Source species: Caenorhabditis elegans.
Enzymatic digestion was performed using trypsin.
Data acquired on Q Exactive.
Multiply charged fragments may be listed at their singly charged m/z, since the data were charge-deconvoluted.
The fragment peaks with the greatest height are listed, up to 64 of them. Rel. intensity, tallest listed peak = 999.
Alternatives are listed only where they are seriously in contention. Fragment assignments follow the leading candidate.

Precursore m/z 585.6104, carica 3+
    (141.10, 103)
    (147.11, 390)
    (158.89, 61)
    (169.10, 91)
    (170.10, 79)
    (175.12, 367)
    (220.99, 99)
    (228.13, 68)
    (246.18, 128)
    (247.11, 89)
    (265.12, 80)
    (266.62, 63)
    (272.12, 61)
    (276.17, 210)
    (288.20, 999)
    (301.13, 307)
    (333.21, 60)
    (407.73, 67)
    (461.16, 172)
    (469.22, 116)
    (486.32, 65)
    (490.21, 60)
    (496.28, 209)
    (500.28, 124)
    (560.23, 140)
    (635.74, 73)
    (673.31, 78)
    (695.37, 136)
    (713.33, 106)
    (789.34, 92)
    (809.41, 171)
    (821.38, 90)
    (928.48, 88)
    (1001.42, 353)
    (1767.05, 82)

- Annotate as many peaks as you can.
  147.11 (y1), 246.18 (y2), 333.21 (y3), 496.28 (y4), 695.37 (y6), 809.41 (y7), 301.13 (b2), 461.16 (b3), 560.23 (b4), 673.31 (b5)

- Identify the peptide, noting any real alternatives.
  - YHC(cam)VIDGTNAQYSVK (0.99)

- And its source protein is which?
  Abnormal cell migration protein 18-like fibronectin type I domain-containing protein (CELE_F25E2.2, G4SF79), residues 79 to 93.

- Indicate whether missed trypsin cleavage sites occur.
  None.

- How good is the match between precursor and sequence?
  Theory gives m/z 585.6104; the error is then 0.0 ppm.

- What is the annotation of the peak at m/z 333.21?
  The peak at m/z 333.21 is assigned to y3, which represents the last 3 residues (SVK), charge 1+.